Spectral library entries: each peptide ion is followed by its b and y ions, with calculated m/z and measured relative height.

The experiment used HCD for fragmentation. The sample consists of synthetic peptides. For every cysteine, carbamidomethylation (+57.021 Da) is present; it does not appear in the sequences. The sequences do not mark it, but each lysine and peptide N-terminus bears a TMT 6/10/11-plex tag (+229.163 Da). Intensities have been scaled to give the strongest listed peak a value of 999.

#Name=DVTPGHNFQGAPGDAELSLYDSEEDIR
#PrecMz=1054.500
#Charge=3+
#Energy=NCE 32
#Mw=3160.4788
m/z	norm. int.	Ion
175.119	150	y1
288.203	869	y2
345.197	130	b1
403.230	60	y3
418.727	420	b6²⁺
444.266	110	b2
475.748	999	b7²⁺
532.273	70	y4
545.313	559	b3
549.282	480	b8²⁺
613.312	360	b9²⁺
641.823	679	b10²⁺
661.315	20	y5
670.322	60	y11²⁺
677.341	470	b11²⁺
699.387	270	b5
748.347	320	y6
754.378	20	b13²⁺
811.892	90	b14²⁺
836.446	170	b6
847.410	20	b15²⁺
863.374	90	y7
904.913	70	y16²⁺
911.932	40	b16²⁺
950.489	90	b7
968.474	30	b17²⁺
1026.438	170	y8
1097.558	30	b8
1139.521	90	y9
1225.616	30	b9
1226.554	170	y10
1282.638	30	b10
1339.638	80	y11
1353.675	110	b11
1468.680	20	y12
1539.717	50	y13
1808.818	70	y16
END

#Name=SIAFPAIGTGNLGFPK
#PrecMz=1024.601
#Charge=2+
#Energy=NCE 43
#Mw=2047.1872
m/z	norm. int.	Ion
317.202	599	b1
376.276	170	y1
430.286	559	b2
473.328	999	y2
501.323	799	b3
620.397	200	y3
648.392	300	b4
677.418	90	y4
745.445	30	b5
790.502	30	y5
816.482	100	b6
929.566	20	b7
961.567	20	y7
986.587	10	b8
1119.636	20	y9
1400.810	10	y12
END

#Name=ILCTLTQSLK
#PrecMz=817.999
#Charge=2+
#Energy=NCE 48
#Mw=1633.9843
m/z	norm. int.	Ion
343.254	999	b1
376.276	440	y1
456.338	400	b2
489.360	130	y2
576.392	140	y3
616.369	250	b3
704.450	50	y4
717.417	170	b4
805.498	60	y5
830.501	80	b5
918.582	20	y6
931.548	30	b6
1019.630	10	y7
1059.607	10	b7
END

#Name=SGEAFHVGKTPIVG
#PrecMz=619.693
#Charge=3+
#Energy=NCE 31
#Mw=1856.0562
m/z	norm. int.	Ion
385.245	71	y4
429.719	999	b6²⁺
479.253	214	b7²⁺
486.292	36	y5
500.324	71	y8²⁺
503.266	71	b3
507.764	107	b8²⁺
568.853	107	y9²⁺
574.303	178	b4
686.393	107	b9²⁺
721.372	607	b5
736.917	107	b10²⁺
858.431	107	b6
900.572	464	y7
999.640	178	y8
END

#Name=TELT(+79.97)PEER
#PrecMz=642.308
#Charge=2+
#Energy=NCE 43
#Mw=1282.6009
m/z	norm. int.	Ion
175.119	949	y1
304.162	999	y2
331.218	300	b1
356.139	120	y5²⁺
433.204	20	y3
460.260	859	b2
477.202	20	y7²⁺
530.257	899	y4
573.345	350	b3
END

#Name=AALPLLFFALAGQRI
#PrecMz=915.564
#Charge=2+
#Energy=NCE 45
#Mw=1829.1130
m/z	norm. int.	Ion
288.203	30	y2
301.207	949	b1
372.244	999	b2
416.262	10	y3
473.283	30	y4
485.328	330	b3
544.320	40	y5
582.381	40	b4
657.404	10	y6
695.465	130	b5
728.441	20	y7
808.549	70	b6
875.510	20	y8
955.618	20	b7
1022.578	20	y9
1135.662	10	y10
1345.799	20	y12
END

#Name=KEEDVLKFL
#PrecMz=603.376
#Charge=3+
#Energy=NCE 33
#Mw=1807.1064
m/z	norm. int.	Ion
279.170	20	y2
294.218	60	b1²⁺
358.739	140	b2²⁺
423.260	160	b3²⁺
480.774	999	b4²⁺
530.308	170	b5²⁺
586.850	180	b6²⁺
636.428	160	y3
749.512	110	y4
765.479	20	b7²⁺
848.581	220	y5
960.540	30	b4
963.608	30	y6
1059.609	30	b5
1092.650	30	y7
END

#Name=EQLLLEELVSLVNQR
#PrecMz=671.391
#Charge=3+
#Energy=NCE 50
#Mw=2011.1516
m/z	norm. int.	Ion
175.119	190	y1
303.178	60	y2
359.213	350	b1
417.220	90	y3
487.271	949	b2
516.289	130	y4
600.355	999	b3
629.373	70	y5
713.440	709	b4
716.405	200	y6
815.473	90	y7
826.524	210	b5
928.557	30	y8
955.566	130	b6
1084.609	40	b7
END

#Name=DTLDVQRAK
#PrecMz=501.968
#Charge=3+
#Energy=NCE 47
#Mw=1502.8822
m/z	norm. int.	Ion
302.211	30	y3²⁺
345.197	400	b1
366.240	30	y4²⁺
376.276	420	y1
415.774	360	y5²⁺
446.245	450	b2
447.313	460	y2
473.288	90	y6²⁺
529.830	20	y7²⁺
559.329	220	b3
580.353	110	y8²⁺
674.356	999	b4
773.424	80	b5
901.483	50	b6
END

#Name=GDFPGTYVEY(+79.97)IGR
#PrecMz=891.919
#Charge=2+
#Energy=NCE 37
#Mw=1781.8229
m/z	norm. int.	Ion
175.119	350	y1
232.140	180	y2
287.192	90	b1
345.224	70	y3
402.219	999	b2
549.287	370	b3
588.254	150	y4
646.340	40	b4
703.361	60	b5
717.297	60	y5
804.409	150	b6
816.365	60	y6
967.472	200	b7
979.428	70	y7
1066.541	100	b8
1137.498	120	y9
1195.583	140	b9
1234.550	260	y10
1381.619	160	y11
END

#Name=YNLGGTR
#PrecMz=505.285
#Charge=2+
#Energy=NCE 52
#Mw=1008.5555
m/z	norm. int.	Ion
175.119	689	y1
276.167	50	y2
333.188	60	y3
390.210	130	y4
393.234	509	b1
503.294	80	y5
507.276	999	b2
617.337	80	y6
620.361	90	b3
677.382	130	b4
734.403	40	b5
END

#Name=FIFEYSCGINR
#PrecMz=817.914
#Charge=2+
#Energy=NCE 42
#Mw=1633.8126
m/z	norm. int.	Ion
175.119	529	y1
289.162	110	y2
377.239	999	b1
402.246	30	y3
459.267	110	y4
490.323	619	b2
619.298	60	y5
637.391	190	b3
706.330	70	y6
766.434	400	b4
869.393	150	y7
929.497	80	b5
998.436	50	y8
1016.529	40	b6
1145.504	90	y9
1176.560	10	b7
1233.581	30	b8
1258.589	60	y10
1460.708	20	b10
END

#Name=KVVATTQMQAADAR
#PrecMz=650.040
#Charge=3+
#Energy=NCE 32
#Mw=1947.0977
m/z	norm. int.	Ion
175.119	130	y1
246.156	999	y2
294.218	70	b1²⁺
343.752	160	b2²⁺
361.183	20	y3
393.286	280	b3²⁺
428.805	180	b4²⁺
432.220	30	y4
479.328	150	b5²⁺
503.257	80	y5
529.852	130	b6²⁺
587.428	30	b1
593.882	280	b7²⁺
631.316	100	y6
659.402	130	b8²⁺
686.497	20	b2
723.431	170	b9²⁺
758.950	90	b10²⁺
762.356	140	y7
785.565	40	b3
794.468	50	b11²⁺
851.982	400	b12²⁺
856.602	40	b4
890.415	60	y8
957.650	40	b5
991.463	60	y9
1058.697	30	b6
1092.510	90	y10
1163.547	100	y11
1186.756	30	b7
1262.616	30	y12
1317.797	20	b8
1361.684	30	y13
END